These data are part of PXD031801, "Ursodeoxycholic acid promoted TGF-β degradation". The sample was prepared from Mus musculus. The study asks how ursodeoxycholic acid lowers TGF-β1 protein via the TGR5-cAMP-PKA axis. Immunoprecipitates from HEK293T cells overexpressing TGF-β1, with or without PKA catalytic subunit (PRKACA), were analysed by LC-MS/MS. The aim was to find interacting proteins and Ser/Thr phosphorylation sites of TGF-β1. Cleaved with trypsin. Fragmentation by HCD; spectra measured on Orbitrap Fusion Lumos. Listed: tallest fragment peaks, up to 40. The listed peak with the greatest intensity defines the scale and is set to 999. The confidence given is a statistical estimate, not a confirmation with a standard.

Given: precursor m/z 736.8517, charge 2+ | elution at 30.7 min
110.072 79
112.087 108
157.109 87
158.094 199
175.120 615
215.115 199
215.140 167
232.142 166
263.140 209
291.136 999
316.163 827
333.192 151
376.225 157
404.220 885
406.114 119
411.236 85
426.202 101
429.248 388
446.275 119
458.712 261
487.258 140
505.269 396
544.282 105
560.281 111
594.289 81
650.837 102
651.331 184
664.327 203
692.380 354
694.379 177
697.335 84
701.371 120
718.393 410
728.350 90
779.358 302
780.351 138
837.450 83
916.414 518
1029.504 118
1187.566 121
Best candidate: GDLGTIHDMNRPF
Confidence: almost certain, 99%
Chemical formula: C63H97N19O20S; Calculated monoisotopic mass: 1471.6878 Da; Precursor mass error: +0.7 ppm; Explained intensity: 24%; Backbone bonds with an ion: 7 of 12; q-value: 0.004; Taxon: Mus musculus; Observed mass: 1471.689 Da; Specificity: one end was not made by the enzyme
Matched peaks:
m/z 110.072: imm. H
m/z 112.087: imm. R-17
m/z 263.140: y(2)
m/z 426.202: b(5)-18
m/z 458.712: y(7)^2
m/z 594.289: y(10)^2
m/z 650.837: y(11)^2
m/z 664.327: y(5)
m/z 728.350: p-17^2
m/z 779.358: y(6)
m/z 916.414: y(7)
m/z 1029.504: y(8)
m/z 1187.566: y(10)